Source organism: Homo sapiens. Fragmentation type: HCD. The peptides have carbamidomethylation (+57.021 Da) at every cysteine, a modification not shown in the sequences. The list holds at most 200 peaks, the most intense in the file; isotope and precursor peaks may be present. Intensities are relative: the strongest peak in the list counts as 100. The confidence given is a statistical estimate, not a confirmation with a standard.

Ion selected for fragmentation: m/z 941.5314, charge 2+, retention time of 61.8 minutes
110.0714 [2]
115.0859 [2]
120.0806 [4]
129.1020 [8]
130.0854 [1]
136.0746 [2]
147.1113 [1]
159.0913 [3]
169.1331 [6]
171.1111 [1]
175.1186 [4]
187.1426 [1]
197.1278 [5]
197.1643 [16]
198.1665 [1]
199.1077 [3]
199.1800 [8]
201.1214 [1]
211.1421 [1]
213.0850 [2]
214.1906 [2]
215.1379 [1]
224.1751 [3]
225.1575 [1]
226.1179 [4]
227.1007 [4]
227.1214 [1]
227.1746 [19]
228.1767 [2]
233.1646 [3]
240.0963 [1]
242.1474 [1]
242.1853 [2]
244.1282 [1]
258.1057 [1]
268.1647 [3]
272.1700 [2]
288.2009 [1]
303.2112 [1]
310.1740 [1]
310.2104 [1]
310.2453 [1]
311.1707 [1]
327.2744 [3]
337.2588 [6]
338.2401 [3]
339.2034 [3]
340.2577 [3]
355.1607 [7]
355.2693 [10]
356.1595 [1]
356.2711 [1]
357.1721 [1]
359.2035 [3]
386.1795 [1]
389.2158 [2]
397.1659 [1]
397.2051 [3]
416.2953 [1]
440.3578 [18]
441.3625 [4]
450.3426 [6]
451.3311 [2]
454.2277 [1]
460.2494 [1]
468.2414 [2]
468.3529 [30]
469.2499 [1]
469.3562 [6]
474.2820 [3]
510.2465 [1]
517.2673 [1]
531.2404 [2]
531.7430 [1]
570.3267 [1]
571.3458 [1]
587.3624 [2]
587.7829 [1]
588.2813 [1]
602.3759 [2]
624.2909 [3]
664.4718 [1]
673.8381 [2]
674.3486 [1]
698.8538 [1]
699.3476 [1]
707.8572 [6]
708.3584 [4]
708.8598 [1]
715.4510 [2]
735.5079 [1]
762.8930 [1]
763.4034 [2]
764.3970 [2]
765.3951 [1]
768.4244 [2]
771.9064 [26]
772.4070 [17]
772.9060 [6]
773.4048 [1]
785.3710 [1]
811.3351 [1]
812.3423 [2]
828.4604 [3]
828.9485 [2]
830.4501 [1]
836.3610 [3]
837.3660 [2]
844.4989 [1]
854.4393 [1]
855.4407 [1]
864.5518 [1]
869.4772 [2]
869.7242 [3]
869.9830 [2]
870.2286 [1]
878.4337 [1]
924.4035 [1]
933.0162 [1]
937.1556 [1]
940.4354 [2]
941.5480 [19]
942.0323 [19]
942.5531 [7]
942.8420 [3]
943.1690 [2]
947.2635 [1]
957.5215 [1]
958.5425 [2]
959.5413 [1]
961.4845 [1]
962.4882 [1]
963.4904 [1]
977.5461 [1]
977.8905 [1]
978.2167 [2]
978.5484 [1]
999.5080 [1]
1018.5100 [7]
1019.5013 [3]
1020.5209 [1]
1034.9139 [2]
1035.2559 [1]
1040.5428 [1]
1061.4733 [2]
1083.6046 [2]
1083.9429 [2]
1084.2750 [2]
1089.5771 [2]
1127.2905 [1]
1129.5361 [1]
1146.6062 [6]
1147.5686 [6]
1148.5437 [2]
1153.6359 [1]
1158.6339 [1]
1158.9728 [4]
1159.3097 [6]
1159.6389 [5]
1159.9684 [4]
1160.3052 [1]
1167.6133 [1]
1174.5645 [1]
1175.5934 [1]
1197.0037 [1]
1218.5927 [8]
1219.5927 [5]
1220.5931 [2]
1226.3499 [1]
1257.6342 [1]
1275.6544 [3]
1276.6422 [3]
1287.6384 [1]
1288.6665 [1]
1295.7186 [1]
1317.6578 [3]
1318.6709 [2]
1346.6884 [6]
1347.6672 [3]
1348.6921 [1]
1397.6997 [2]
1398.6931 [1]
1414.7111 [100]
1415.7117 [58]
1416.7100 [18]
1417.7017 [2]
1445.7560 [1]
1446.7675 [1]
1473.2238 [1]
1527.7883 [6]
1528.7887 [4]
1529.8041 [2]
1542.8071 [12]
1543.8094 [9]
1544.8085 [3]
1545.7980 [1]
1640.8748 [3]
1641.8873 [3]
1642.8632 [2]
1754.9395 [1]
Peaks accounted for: 175.1186 [y1]; 288.2009 [y2]; 474.2820 [y3]; 587.3624 [y4]; 830.4501 [y6]; 961.4845 [y7]; 1018.5100 [y8]; 1218.5927 [y10]; 1317.6578 [y11]; 1414.7111 [y12]; 707.8572 [y12²⁺]; 1527.7883 [y13]; 764.3970 [y13²⁺]; 1640.8748 [y14]; 242.1853 [b2]; 355.2693 [b3]; 468.3529 [b4]; 664.4718 [b6]; 735.5079 [b7]; 864.5518 [b8]; 1129.5361 [y9-H2O]; 1397.6997 [y12-NH3]; 698.8538 [y12-H2O²⁺]; 699.3476 [y12-NH3²⁺]; 224.1751 [b2-H2O]; 225.1575 [b2-NH3]; 337.2588 [b3-H2O]; 338.2401 [b3-NH3]; 450.3426 [b4-H2O]; 451.3311 [b4-NH3]; 214.1906 [a2]; 327.2744 [a3]; 440.3578 [a4]; 933.0162 [p-NH3²⁺]; 169.1331 [int(PV-CO)]; 171.1111 [int(VA)]; 197.1278 [int(PV)]; 199.1800 [int(LL-CO)]; 211.1421 [int(IP)]; 227.1746 [int(LL)]; 240.0963 [int(AEG-H2O)]; 258.1057 [int(AEG)]; 268.1647 [int(PVA)]; 310.2104 [int(IPV)]; 340.2577 [int(LLI)]; 397.2051 [int(PVAE)]; 454.2277 [int(PVAEG)]; 159.0913 [immonium W]; 228.1767 [int(LL) M+1]; 356.2711 [b3 M+1]; 441.3625 [a4 M+1]; 469.3562 [b4 M+1]; 708.3584 [y12²⁺ M+1]; 708.8598 [y12²⁺ M+2]; 962.4882 [y7 M+1]; 963.4904 [y7 M+2]; 1219.5927 [y10 M+1]; 1220.5931 [y10 M+2]; 1318.6709 [y11 M+1]; 1398.6931 [y12-NH3 M+1]; 1415.7117 [y12 M+1]; 1416.7100 [y12 M+2]; 1417.7017 [y12 M+3]; 1528.7887 [y13 M+1]; 1529.8041 [y13 M+2]; 1641.8873 [y14 M+1]
Rank 1: KLLIPVAEGMNEIWLR (confident, 99%)
Modifications: none | Chemical formula: C87H144N22O22S | Error: -3.4 ppm | Matched intensity: 54% | Bonds covered: 13 of 15 | Protein: Fermitin family homolog 2 (FERMT2, Q96AC1) | Residues: 442-457 | Measured neutral mass: 1881.048 Da | Residues whose order the peaks leave open: K1-L2, N11-E12